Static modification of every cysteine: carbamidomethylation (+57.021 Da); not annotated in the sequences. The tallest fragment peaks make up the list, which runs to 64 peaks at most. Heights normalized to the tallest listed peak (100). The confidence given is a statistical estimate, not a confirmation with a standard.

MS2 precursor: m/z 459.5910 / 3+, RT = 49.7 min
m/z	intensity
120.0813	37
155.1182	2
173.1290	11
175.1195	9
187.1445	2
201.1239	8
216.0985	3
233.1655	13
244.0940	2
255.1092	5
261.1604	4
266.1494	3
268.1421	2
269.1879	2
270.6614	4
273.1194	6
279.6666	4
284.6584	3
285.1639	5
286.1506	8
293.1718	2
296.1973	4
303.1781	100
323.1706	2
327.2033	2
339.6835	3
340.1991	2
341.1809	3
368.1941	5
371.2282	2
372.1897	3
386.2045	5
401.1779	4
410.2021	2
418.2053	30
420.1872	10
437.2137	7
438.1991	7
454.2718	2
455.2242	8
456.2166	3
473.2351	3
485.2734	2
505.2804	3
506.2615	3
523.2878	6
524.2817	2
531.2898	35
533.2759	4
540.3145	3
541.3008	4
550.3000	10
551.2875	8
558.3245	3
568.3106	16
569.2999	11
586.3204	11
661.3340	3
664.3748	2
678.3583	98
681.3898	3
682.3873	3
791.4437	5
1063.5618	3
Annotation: y1 = 175.1195, y2 = 303.1781, y3 = 418.2053, y4 = 531.2898, y4^2 = 266.1494, y5 = 678.3583, y5^2 = 339.6835, y6 = 791.4437, y9 = 1063.5618, b2 = 201.1239, b4 = 371.2282, b5 = 485.2734, b6 = 586.3204, y2-17 = 286.1506, y3-17 = 401.1779, y5-17 = 661.3340, b3-18 = 296.1973, b6-18 = 568.3106, b6-17 = 569.2999, b7-18 = 681.3898, a2 = 173.1290, a6 = 558.3245, internal NT = 216.0985, internal LF-28 = 233.1655, internal DQ = 244.0940, internal GNT-18 = 255.1092, internal LF = 261.1604, internal GNT = 273.1194, internal SIGN = 372.1897, internal IGNT = 386.2045, imm F = 120.0813
First choice: LSIGNTLFIDQR, probability 99%
Modified residues: none; Molecular formula: C61H101N17O19; Monoisotopic mass: 1375.7460 Da; Error: +3.8 ppm; Matched intensity: 78%; Neutral mass: 1375.751 Da

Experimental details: The sample was obtained from Homo sapiens. Peptides were generated by digestion with trypsin. Fragmentation method: HCD.